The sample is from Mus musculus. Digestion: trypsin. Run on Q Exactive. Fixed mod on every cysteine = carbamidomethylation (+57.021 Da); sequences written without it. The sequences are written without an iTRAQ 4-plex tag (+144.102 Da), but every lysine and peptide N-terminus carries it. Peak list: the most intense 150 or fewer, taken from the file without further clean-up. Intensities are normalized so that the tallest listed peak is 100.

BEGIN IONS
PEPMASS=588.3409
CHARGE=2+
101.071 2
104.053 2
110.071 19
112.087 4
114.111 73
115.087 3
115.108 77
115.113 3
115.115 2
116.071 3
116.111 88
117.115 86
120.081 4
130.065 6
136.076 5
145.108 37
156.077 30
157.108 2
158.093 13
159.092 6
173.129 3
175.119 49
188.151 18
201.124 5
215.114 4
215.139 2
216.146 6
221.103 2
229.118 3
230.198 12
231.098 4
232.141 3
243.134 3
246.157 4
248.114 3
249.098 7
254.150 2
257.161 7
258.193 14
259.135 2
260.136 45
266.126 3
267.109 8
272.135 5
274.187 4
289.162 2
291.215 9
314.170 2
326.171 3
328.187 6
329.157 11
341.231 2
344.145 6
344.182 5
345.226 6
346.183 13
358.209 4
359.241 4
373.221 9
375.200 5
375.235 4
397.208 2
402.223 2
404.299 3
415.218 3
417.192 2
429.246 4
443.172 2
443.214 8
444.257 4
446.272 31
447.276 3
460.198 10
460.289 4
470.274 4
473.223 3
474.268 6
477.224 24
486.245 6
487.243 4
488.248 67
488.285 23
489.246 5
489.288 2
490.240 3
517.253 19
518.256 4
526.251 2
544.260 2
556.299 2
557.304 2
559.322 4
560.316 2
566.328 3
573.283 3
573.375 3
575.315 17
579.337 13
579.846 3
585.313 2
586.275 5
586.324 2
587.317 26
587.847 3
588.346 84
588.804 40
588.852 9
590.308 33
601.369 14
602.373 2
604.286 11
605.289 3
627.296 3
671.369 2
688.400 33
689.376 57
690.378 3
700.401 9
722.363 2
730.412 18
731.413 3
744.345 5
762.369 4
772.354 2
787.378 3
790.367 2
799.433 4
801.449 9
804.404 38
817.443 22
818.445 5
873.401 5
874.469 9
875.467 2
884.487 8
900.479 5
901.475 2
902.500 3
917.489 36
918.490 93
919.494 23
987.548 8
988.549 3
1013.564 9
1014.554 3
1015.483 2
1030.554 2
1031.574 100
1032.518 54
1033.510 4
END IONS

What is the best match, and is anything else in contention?
LTELEATVR
How sure: 99%

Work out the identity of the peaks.
y1 (175.12), y2 (274.19), y3 (375.24), y4 (446.27), y5 (575.32), y6 (688.40), y7 (817.44), y8 (918.49), b1 (258.19), b2 (359.24), b3 (488.29), b4 (601.37), b5 (730.41), b6 (801.45), b7 (902.50), y1-H2O (157.11), y1-NH3 (158.09), y2-NH3 (257.16), y3-NH3 (358.21), y4-NH3 (429.25), y5-H2O (557.30), y6-NH3 (671.37), y7-H2O (799.43), y8-H2O (900.48), b2-H2O (341.23), b3-H2O (470.27), b7-H2O (884.49), a1 (230.20), a3 (460.29), a4 (573.38), parent-H2O(2+) (579.34), parent(2+) (588.35), internal LEA (314.17), internal TEL-H2O (326.17), internal TEL (344.18), internal LEAT (415.22), internal ELEA (443.21), internal TELE (473.22), imm(R-NH3) (112.09), cleaved tag (145.11), reporter ion (114.11), reporter ion (115.11), reporter ion (115.11), reporter ion (115.12), reporter ion (116.11), reporter ion (117.12), y4 isotope (447.28), b3 isotope (489.29), parent(2+) isotope (588.85), b4 isotope (602.37), b5 isotope (731.41), y7 isotope (818.45), y8-H2O isotope (901.48), y8 isotope (919.49)

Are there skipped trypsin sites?
None were missed.

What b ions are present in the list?
b1, b2, b3, b4, b5, b6 and b7.

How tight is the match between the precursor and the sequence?
By calculation the m/z is 588.3412, which means an error of -0.6 ppm.